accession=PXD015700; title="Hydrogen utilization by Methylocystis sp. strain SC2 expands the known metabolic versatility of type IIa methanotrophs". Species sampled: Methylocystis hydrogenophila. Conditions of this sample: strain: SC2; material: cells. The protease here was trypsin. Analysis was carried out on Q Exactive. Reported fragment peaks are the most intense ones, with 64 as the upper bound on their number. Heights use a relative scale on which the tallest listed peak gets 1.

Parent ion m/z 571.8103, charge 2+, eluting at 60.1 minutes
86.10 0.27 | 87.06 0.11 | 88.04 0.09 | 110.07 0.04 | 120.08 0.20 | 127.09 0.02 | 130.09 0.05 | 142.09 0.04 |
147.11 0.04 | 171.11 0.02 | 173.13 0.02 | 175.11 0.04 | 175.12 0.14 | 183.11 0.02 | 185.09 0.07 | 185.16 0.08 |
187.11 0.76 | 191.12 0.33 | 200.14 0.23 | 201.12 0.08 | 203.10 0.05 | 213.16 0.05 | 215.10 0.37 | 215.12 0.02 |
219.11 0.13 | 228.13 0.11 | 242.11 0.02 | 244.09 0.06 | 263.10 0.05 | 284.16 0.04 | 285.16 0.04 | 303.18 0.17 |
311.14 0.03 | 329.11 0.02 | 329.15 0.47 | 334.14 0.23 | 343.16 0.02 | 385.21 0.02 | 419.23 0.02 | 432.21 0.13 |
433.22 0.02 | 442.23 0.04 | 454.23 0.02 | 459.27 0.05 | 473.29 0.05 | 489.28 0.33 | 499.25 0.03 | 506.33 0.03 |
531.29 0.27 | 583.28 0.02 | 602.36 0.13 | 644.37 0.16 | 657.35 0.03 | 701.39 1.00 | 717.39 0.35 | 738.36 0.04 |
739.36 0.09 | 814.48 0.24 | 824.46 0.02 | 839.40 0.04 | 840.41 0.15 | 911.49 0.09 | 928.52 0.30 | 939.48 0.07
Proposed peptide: DVNLGLVEQR [99%]
Modified residues: none | Elemental formula: C48H83N15O17 | Monoisotopic mass: 1141.6091 Da | Error: -2.7 ppm | Backbone bonds with an ion: 7 of 9 | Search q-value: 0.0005 | Observed mass: 1141.606 Da
Fragment matches:
86.10: imm. L/I
87.06: imm. N
88.04: a1
171.11: internal LG
175.12: y1
185.16: internal LV-CO
187.11: a2
200.14: internal NL-CO
213.16: internal LV
215.10: b2
228.13: internal NL
285.16: internal NLG
303.18: y2
311.14: b3-H2O
329.15: b3
442.23: b4
499.25: b5
531.29: y4
644.37: y5
701.39: y6
814.48: y7
911.49: y8-NH3
928.52: y8